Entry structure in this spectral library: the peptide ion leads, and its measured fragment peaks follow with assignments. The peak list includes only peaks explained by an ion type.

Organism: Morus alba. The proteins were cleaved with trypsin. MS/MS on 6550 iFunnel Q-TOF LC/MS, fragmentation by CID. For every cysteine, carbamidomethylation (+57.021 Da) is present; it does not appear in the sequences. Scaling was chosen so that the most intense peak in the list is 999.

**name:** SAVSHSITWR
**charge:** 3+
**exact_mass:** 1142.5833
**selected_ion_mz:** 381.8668
# m/e,Abundance,label
60.0432,419,a1
72.0811,181,Imm-V
86.0957,919,Imm-L/I
110.0692,174,Imm-H
131.0814,999,a2
159.0748,698,b2
159.1112,795,VS-CO internal
175.1177,105,y1
187.1057,594,VS internal
225.0961,125,SH internal
288.1641,95,y4++
324.1643,202,VSH internal
400.2122,251,y6++
443.7347,236,y7++
444.2290,163,y3-H2O
484.2496,93,y8-H2O++
493.2632,847,y8++
528.7825,293,y9++
575.3229,212,y4
$$$$
Posterior probability: 98%